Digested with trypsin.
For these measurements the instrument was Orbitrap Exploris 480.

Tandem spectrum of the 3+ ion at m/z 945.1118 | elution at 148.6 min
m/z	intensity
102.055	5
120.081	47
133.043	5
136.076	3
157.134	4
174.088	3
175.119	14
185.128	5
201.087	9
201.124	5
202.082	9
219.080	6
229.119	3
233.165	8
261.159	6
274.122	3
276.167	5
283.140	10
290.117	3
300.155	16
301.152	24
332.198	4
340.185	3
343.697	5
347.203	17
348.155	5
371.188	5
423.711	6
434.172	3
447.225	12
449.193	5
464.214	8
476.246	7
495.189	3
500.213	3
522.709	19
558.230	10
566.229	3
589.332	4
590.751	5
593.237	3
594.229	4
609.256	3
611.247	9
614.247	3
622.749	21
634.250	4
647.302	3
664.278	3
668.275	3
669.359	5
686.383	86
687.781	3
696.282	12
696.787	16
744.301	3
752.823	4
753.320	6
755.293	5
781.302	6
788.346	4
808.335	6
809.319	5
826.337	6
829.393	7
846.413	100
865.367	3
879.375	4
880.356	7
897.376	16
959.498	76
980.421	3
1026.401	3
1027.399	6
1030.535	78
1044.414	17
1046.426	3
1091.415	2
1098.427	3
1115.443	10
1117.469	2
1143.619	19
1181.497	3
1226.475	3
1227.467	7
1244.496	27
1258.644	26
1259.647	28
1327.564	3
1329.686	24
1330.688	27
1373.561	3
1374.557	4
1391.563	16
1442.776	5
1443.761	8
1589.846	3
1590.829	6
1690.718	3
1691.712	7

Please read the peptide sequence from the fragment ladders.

Precursor m/z 945.1118, charge 3+, neutral mass 2832.314 Da.

y ions read from the C-terminal end; the starting point is water plus a proton (19.018):
y1 175.119: +156.101 = R
y2 276.167: +101.048 = T
y3 347.203: +71.036 = A
y4 476.246: +129.043 = E
y5 589.332: +113.086 = L/I
y6 686.383: +97.051 = P
y7 846.413: +160.030 = C(+57.02)
y8 959.498: +113.085 = L/I
y9 1030.535: +71.037 = A
y10 1143.619: +113.084 = L/I
y11 1258.644: +115.025 = D
y12 1329.686: +71.042 = A
y13 1442.776: +113.090 = L/I
y14 1589.846: +147.070 = F
From the last y ion up to MH+: 1243.47 = a gap that this step does not resolve

Beginning at a proton (1.007), read the b ions from the N-terminus:
b2 202.082: +201.075 = a gap, perhaps N + S
b3 301.152: +99.070 = V
b4 464.214: +163.062 = Y
b5 611.247: +147.033 = M(+15.99)
b6 668.275: +57.028 = G
b7 755.293: +87.018 = S
b8 826.337: +71.044 = A
b9 897.376: +71.039 = A
b10 1044.414: +147.038 = M(+15.99)
b11 1115.443: +71.029 = A
b12 1244.496: +129.053 = E
b13 1391.563: +147.067 = F
b? 1690.718: +299.155 = a gap, perhaps L/I + W

Result: [201.075 Da]VYM[Oxidation]GSAAM[Oxidation]AEFLADLALC[Carbamidomethyl]PLEATR, incomplete where a mass is shown. L stands for leucine or isoleucine, which have the same mass.

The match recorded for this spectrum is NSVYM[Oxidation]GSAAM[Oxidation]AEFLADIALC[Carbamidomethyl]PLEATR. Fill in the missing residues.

Gap 201.075 -> NS (201.075)
Whole peptide: calculated 2832.313 Da, measured 2832.314.

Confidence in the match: 0.99
Interpreted peaks: y1 175.119; y2 276.167; y3 347.203; y4 476.246; y5 589.332; y6 686.383; y6++ 343.697; y7 846.413; y7++ 423.711; y8 959.498; y9 1030.535; y10 1143.619; y11 1258.644; y12 1329.686; y13 1442.776; y14 1589.846; b2 202.082; b3 301.152; b4 464.214; b5 611.247; b6 668.275; b7 755.293; b8 826.337; b9 897.376; b10 1044.414; b11 1115.443; b12 1244.496; b13 1391.563; b16 1690.718; y6-NH3 669.359; y7-NH3 829.393; b3-H2O 283.140; b5-H2O 593.237; b5-NH3 594.229; b8-H2O 808.335; b8-NH3 809.319; b9-H2O 879.375; b9-NH3 880.356; b10-CH4SO 980.421; b10-H2O 1026.401; b10-NH3 1027.399; b11-NH3 1098.427; b12-H2O 1226.475; b12-NH3 1227.467; b13-CH4SO 1327.564; b13-H2O 1373.561; a2 174.088; internal LA-CO 157.134; internal LA 185.128; internal AE 201.087; internal DI-CO 201.124; internal AM[Oxidation] 219.080; internal DI 229.119; internal FL-CO 233.165; internal FL 261.159; internal LC[Carbamidomethyl] 274.122; internal AAM[Oxidation] 290.117; internal LAD 300.155; internal FLA 332.198; internal PLE 340.185; internal AEF 348.155; internal FLAD 447.225; internal M[Oxidation]AEF 495.189; imm(E) 102.055; imm(F) 120.081; imm(C(cam)) 133.043; imm(Y) 136.076; y11 isotope 1259.647; y12 isotope 1330.688; b13-H2O isotope 1374.557